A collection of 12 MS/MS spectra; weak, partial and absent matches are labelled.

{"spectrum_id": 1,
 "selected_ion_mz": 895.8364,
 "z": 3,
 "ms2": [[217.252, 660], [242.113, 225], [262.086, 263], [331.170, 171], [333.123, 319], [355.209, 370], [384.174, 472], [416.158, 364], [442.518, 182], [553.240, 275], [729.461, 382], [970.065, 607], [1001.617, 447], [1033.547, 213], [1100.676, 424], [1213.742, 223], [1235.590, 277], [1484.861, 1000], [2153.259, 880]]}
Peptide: TC[Carbamidomethyl]ATVTIGGINIAEALVSK[Carbamidomethyl]GLATVIR (toss-up)
Marked peaks: 262.086 is b2 | 333.123 is b3 | 416.158 is b4-H2O | 729.461 is y7 | 970.065 is y19++ | 1001.617 is y9 | 1100.676 is y10 | 1213.742 is y11 | 1484.861 is y14 | 2153.259 is y21

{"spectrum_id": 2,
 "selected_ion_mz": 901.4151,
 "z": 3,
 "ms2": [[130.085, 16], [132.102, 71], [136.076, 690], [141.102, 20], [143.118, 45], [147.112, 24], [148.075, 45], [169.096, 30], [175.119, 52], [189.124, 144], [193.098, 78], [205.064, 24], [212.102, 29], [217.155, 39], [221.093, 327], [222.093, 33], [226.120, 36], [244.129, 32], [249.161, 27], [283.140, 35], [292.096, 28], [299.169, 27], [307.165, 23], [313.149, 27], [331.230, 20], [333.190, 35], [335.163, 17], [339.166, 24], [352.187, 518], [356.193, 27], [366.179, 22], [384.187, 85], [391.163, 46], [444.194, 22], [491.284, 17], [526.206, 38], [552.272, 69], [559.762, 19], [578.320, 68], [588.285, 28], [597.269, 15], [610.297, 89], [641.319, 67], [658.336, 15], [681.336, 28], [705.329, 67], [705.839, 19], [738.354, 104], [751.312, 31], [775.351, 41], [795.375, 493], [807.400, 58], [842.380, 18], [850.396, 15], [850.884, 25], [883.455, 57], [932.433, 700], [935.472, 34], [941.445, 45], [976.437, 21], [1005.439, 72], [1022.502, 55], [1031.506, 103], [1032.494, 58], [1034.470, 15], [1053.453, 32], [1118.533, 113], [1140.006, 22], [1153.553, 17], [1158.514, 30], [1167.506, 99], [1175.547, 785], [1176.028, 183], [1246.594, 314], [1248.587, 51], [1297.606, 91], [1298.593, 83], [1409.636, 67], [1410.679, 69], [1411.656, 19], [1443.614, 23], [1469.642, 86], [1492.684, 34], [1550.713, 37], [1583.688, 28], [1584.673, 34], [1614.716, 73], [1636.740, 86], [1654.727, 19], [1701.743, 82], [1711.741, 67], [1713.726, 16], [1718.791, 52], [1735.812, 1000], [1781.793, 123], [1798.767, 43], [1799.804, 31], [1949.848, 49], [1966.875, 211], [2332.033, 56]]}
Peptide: not identified

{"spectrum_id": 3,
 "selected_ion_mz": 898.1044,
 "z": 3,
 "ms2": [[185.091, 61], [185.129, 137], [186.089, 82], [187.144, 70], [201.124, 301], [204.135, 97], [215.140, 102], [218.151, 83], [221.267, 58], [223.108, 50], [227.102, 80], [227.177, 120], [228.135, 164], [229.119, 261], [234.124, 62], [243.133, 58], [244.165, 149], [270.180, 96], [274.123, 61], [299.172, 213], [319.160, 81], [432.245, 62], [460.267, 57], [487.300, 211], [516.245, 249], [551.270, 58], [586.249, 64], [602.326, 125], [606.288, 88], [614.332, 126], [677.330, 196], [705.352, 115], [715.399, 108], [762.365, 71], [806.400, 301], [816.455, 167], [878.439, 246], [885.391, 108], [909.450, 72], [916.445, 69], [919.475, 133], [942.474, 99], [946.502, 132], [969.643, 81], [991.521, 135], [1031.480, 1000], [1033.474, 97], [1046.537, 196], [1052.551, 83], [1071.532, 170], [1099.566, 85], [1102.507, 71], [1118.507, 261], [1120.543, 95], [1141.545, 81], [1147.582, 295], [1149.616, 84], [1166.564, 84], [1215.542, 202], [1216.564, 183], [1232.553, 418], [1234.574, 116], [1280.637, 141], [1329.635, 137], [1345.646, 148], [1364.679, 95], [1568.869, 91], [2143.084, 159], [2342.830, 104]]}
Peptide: ALNFSVFYYEILNSPEQAC[Carbamidomethyl]DLAK (near certain)
Formula: C123H182N28O38S
Monoisotopic mass: 2691.2891 Da
Error: +0.9 ppm
Order not fixed by the main ion series: A1-L2, F4-Y8, Y9-E10, P15-Q17, C19-L21, A22-K23
Marked peaks: 185.091 is int. SP | 185.129 is b2 | 201.124 is y2-NH3 | 215.140 is int. EI-CO | 218.151 is y2 | 227.102 is int. PE | 227.177 is int. IL | 228.135 is int. LN | 229.119 is int. DL | 243.133 is int. EI | 299.172 is b3 | 516.245 is y9++ | 606.288 is y5 | 614.332 is b6-H2O | 677.330 is y6 | 942.474 is b8 | 1031.480 is y9 | 1071.532 is y18-H2O++ | 1118.507 is y10 | 1215.542 is y11-NH3 | 1216.564 is b10-H2O | 1232.553 is y11 | 1234.574 is b10 | 1329.635 is b11-H2O | 1345.646 is y12

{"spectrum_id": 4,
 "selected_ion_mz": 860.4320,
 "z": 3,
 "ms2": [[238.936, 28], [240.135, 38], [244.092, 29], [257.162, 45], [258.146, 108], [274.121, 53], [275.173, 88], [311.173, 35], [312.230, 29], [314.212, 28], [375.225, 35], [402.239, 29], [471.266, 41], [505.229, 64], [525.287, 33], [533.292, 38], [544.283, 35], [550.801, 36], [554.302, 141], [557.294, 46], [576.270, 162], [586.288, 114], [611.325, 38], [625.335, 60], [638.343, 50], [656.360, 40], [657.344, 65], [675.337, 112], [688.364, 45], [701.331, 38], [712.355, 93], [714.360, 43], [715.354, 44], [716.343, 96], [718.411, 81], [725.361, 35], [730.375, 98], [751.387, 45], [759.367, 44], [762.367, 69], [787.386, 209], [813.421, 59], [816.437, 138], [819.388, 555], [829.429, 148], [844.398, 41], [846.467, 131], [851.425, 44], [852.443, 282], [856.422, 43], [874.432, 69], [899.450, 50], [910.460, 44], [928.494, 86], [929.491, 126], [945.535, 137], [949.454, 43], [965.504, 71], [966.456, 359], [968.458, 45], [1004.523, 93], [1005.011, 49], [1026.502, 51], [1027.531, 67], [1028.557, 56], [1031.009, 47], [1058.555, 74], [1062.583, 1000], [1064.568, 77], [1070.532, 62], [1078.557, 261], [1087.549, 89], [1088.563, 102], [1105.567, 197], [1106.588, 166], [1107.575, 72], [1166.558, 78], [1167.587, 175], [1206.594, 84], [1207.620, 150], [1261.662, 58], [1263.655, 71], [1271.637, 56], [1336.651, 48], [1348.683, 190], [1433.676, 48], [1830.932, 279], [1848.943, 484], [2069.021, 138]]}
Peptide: LTLSWEPPYIDGGSPITNYVVEK with an M+1 precursor (very likely)
Formula: C120H180N26O37
Monoisotopic mass: 2577.3003 Da
Order not fixed by the main ion series: L1-E6, P7-Y9, I10-D11, G12-S14, P15-I16, N18-V20, V21-K23
Marked peaks: 258.146 is y2-H2O | 375.225 is y3 | 586.288 is int. PPYID | 688.364 is int. PITNYV | 712.355 is b6-H2O | 730.375 is b6 | 751.387 is y6 | 852.443 is y7 | 1062.583 is y9 | 1087.549 is b9 | 1263.655 is y12 | 1830.932 is y17-H2O | 1848.943 is y17

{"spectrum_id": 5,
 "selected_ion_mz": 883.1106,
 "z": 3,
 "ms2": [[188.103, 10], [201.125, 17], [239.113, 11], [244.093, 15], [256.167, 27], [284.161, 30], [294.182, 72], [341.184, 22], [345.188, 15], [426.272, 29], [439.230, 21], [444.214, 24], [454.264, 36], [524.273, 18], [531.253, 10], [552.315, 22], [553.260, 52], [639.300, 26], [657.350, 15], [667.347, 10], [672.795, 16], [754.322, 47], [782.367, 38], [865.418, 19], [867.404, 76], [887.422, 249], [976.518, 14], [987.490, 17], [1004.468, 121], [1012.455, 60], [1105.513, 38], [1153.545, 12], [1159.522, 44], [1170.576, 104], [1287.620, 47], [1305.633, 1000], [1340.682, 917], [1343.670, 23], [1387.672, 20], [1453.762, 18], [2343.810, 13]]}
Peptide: none found

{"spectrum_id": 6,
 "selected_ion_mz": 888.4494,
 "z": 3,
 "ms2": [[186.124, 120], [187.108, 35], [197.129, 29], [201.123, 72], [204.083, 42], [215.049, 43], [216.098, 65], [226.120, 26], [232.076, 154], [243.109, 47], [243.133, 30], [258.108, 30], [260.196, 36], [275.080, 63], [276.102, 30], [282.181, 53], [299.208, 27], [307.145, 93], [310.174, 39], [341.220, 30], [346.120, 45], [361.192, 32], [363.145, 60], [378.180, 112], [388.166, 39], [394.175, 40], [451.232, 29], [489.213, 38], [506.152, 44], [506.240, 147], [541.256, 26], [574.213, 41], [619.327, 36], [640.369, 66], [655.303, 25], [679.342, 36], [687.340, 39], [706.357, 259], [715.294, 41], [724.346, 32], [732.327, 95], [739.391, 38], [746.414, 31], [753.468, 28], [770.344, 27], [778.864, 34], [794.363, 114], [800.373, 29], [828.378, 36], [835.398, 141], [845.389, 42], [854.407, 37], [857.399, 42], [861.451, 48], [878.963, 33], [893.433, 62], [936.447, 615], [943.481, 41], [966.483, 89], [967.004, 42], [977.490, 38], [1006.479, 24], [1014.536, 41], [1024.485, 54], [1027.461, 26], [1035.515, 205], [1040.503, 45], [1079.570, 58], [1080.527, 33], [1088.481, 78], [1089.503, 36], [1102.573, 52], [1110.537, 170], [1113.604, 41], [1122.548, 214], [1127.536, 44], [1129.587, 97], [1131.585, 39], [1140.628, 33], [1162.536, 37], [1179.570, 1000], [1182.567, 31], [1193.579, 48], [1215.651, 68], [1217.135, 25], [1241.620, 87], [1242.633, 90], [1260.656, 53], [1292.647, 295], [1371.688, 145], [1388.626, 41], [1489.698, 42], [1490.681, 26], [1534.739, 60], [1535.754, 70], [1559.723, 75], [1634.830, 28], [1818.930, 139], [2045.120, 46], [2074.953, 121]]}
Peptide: AC[Carbamidomethyl]NC[Carbamidomethyl]LLLK[Carbamidomethyl]VNQIGSVTESIQAC[Carbamidomethyl]K (likely)
Marked peaks: 187.108 is int. SV | 201.123 is int. VT | 204.083 is a2 | 232.076 is b2 | 243.109 is int. NQ | 275.080 is int. C[Carbamidomethyl]N | 299.208 is int. LK[Carbamidomethyl] | 307.145 is y2 | 346.120 is b3 | 378.180 is y3 | 388.166 is int. NC[Carbamidomethyl]L | 489.213 is y4-NH3 | 506.152 is b4 | 506.240 is y4 | 619.327 is y5 | 706.357 is y6 | 715.294 is b6-NH3 | 732.327 is b6 | 828.378 is b7-NH3 | 835.398 is y7 | 845.389 is b7 | 936.447 is y8 | 1014.536 is y18-NH3++ | 1035.515 is y9 | 1079.570 is b19++ | 1122.548 is y10 | 1129.587 is b9 | 1162.536 is y11-NH3 | 1179.570 is y11 | 1292.647 is y12 | 1371.688 is b11 | 1534.739 is y14 | 1535.754 is y14 isotope | 1818.930 is y16 | 2045.120 is y18

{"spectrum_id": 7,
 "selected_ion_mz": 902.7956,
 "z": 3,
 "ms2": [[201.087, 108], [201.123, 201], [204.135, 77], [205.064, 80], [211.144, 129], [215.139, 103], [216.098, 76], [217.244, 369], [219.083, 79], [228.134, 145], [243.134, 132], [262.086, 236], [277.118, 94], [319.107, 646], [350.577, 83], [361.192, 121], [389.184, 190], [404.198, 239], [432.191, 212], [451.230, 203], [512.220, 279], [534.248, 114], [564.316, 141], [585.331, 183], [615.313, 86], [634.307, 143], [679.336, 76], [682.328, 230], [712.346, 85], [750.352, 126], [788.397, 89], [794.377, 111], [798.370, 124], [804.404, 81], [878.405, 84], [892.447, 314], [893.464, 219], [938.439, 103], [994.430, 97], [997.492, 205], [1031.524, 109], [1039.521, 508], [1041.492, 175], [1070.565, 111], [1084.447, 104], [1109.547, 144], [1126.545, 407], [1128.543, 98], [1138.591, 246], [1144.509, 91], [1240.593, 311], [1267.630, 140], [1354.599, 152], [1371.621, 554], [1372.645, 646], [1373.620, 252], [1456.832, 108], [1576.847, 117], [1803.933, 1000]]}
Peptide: FEALAAHDALVELSGALNTVAVSM[Oxidation]MK with an M+2 precursor (toss-up) / FEALAAHDALVELSGALNTVAVSMM[Oxidation]K with an M+2 precursor (toss-up)
Marked peaks under the best match: 277.118 is b2 | 361.192 is y3-CH4SO | 512.220 is y4 | 682.328 is y6 | 1039.521 is b10 | 1138.591 is b11 | 1267.630 is b12

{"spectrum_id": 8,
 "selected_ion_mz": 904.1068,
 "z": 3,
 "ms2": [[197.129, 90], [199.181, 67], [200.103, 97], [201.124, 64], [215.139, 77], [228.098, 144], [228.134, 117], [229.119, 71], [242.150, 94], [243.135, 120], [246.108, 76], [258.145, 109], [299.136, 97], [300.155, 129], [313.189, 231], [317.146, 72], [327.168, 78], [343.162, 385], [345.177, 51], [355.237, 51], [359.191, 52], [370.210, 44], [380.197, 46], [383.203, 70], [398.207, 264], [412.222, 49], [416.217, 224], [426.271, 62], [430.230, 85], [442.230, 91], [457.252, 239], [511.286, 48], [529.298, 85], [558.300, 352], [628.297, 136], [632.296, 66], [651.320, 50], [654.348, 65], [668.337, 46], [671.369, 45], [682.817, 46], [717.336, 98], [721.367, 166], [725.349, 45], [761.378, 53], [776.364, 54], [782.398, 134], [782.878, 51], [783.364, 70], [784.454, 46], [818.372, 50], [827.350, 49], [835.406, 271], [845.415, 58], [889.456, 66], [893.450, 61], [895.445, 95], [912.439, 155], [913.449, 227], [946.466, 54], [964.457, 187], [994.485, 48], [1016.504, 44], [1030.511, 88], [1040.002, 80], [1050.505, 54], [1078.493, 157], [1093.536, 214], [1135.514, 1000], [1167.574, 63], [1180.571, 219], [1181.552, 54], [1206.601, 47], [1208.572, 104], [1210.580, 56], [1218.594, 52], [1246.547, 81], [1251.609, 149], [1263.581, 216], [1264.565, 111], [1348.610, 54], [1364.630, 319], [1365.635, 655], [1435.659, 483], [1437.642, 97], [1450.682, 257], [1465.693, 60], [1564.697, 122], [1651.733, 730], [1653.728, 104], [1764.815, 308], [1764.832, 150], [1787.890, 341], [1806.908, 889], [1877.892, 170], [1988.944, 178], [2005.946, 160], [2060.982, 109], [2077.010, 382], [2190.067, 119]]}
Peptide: GVM[Oxidation]SELTAN[Deamidated]NLLAGLTGSEMPSELKM (long shot) / GVM[Oxidation]SELTANN[Deamidated]LLAGLTGSEMPSELKM (long shot) / GVM[Oxidation]SELTANNLLAGLTGSEMPSELKM with an M+1 precursor (long shot)
Marked peaks under the best match: 327.168 is b4-CH4SO | 717.336 is y14-NH3++ | 782.398 is y15++ | 818.372 is y7-NH3 | 835.406 is y7 | 964.457 is y8 | 1030.511 is y20-H2O++ | 1450.682 is y14 | 1988.944 is b20-H2O | 2060.982 is y20-NH3

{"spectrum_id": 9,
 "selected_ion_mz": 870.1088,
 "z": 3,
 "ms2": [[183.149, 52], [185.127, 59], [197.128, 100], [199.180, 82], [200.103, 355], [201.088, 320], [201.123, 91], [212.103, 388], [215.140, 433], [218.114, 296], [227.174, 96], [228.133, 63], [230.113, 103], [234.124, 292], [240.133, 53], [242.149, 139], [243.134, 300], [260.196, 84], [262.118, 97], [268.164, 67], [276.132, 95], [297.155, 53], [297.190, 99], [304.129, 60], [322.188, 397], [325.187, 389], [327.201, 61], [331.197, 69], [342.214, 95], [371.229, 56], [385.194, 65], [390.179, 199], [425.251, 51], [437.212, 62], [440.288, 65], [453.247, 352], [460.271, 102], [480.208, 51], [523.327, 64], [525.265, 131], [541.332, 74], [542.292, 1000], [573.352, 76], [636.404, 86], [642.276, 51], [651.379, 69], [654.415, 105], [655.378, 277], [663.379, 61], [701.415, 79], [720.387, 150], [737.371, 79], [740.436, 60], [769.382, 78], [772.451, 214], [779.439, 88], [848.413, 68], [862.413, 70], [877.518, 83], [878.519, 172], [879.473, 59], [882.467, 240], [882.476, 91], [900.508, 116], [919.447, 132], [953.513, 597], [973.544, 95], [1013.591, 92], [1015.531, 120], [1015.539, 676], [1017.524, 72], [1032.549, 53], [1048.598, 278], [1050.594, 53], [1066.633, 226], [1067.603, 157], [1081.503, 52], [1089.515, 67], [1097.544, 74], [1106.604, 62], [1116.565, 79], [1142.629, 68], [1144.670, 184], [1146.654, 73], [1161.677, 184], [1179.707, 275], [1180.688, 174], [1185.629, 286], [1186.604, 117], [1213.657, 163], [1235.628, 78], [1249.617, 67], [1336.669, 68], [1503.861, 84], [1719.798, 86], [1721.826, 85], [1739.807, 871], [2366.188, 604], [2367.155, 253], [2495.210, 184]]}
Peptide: LEGDSTELH[Carbamidomethyl]DQIAELQAQIAELK (likely) / LEGDSTELHD[Carbamidomethyl]QIAELQAQIAELK (long shot)
Marked peaks under the best match: 215.140 is a2 | 243.134 is b2 | 260.196 is y2 | 342.214 is y6-H2O++ | 371.229 is y3-H2O | 460.271 is y4 | 573.352 is y5 | 655.378 is y12-NH3++ | 701.415 is y6 | 772.451 is y7 | 882.467 is y15++ | 900.508 is y8 | 1013.591 is y9 | 1097.544 is y19++ | 1142.629 is y10 | 1213.657 is y11 | 2366.188 is y21 | 2495.210 is y22

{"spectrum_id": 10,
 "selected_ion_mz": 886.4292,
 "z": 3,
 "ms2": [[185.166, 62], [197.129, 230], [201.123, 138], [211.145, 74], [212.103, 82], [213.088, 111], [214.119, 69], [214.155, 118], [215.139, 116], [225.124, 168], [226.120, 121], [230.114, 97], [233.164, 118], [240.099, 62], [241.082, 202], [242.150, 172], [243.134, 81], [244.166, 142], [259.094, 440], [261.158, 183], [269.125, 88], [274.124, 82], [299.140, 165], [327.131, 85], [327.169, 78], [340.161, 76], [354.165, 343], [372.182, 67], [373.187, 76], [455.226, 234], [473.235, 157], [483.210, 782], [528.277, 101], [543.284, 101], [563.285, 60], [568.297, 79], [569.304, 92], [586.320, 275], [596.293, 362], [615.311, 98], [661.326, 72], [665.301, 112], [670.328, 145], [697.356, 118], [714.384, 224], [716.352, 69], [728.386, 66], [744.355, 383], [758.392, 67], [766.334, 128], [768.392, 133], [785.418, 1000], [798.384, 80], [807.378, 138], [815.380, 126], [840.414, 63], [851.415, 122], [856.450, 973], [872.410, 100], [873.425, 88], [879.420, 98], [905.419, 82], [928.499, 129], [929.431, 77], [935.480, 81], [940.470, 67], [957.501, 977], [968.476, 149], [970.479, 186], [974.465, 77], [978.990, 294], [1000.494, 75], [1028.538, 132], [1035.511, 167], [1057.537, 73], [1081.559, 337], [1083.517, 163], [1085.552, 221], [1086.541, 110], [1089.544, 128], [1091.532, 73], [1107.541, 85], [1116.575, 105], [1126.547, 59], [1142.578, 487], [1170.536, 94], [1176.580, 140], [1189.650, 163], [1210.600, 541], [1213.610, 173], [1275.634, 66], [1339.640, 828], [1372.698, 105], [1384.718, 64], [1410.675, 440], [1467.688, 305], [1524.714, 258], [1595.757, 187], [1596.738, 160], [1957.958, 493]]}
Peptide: no confident match

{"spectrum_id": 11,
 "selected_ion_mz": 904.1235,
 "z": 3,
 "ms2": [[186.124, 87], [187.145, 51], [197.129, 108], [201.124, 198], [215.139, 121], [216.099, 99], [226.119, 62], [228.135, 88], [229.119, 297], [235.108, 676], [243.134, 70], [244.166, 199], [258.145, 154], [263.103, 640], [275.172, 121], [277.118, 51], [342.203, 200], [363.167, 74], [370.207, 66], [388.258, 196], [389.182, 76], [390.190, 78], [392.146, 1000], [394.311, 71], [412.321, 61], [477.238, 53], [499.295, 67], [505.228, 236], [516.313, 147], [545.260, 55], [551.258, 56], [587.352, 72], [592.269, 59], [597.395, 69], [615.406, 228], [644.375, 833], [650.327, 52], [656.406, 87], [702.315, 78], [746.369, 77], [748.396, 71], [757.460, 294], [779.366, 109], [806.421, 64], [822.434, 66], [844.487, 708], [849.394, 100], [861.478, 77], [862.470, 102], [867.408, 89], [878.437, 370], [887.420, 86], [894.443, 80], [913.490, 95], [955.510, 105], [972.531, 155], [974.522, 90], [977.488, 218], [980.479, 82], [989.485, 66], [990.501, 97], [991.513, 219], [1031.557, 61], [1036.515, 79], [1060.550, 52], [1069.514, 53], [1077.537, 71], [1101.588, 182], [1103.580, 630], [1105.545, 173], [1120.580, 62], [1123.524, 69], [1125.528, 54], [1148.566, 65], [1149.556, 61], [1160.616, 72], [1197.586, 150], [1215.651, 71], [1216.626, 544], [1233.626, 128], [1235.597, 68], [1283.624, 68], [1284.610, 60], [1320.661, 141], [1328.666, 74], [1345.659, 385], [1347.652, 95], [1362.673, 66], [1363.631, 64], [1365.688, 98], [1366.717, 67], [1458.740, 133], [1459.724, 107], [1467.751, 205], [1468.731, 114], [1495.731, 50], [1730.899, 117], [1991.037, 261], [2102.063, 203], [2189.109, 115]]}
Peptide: DFEISQFLSK[Carbamidomethyl]IEDEQSLGAQLQK (very likely)
Formula: C119H188N30O42
Monoisotopic mass: 2709.3497 Da
Error: -0.4 ppm
Order not fixed by the main ion series: D1-F2, F7-L8, Q22-K23
Marked peaks: 201.124 is int. IS | 215.139 is int. EI-CO | 216.099 is int. SQ | 235.108 is a2 | 243.134 is int. EI | 258.145 is y2-NH3 | 263.103 is b2 | 275.172 is y2 | 277.118 is int. FE | 363.167 is int. SQF | 370.207 is int. QLQ | 388.258 is y3 | 392.146 is b3 | 477.238 is a4 | 499.295 is y4-NH3 | 505.228 is b4 | 516.313 is y4 | 587.352 is y5 | 592.269 is b5 | 644.375 is y6 | 702.315 is b6-H2O | 757.460 is y7 | 822.434 is y14++ | 844.487 is y8 | 849.394 is b7-H2O | 913.490 is y16-H2O++ | 955.510 is y9-NH3 | 972.531 is y9 | 980.479 is b8 | 1101.588 is y10 | 1103.580 is y19++ | 1215.651 is y21-H2O++ | 1216.626 is y11 | 1235.597 is b10-NH3 | 1345.659 is y12 | 1365.688 is b11 | 1458.740 is y13 | 1730.899 is y15 | 1991.037 is y17 | 2102.063 is y18-NH3 | 2189.109 is y19-NH3

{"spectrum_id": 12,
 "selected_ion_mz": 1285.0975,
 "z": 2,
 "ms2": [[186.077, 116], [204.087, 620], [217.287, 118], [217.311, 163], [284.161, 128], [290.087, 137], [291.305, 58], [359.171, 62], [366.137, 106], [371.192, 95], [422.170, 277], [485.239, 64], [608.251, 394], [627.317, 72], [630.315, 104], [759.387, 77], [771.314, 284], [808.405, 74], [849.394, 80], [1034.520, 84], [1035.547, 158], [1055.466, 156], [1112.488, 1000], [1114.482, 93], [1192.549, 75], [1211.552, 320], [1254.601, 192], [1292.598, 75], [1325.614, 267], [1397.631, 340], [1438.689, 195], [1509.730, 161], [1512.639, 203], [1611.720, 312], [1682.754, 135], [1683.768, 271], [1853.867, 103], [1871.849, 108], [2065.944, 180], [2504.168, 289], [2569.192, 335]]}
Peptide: TSLSNPDGLAVDWVGGNLYWC[Carbamidomethyl]DK with an M+2 precursor (near certain)
Formula: C114H167N29O37S
Monoisotopic mass: 2566.1798 Da
Order not fixed by the main ion series: T1-L9, G16-N17, C21-K23
Marked peaks: 284.161 is b3-H2O | 371.192 is b4-H2O | 422.170 is y3 | 485.239 is b5-H2O | 608.251 is y4 | 771.314 is y5 | 1055.466 is y8 | 1112.488 is y9 | 1211.552 is y10 | 1397.631 is y11 | 1438.689 is b14-NH3 | 1512.639 is y12 | 1611.720 is y13 | 1682.754 is y14 | 1683.768 is b17

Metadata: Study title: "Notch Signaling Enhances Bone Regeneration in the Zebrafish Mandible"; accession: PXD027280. The sample comes from Danio rerio. For digestion, trypsin was used. The mass spectrometer was Q Exactive HF. Multiply charged fragments may be listed at their singly charged m/z, since the data were charge-deconvoluted.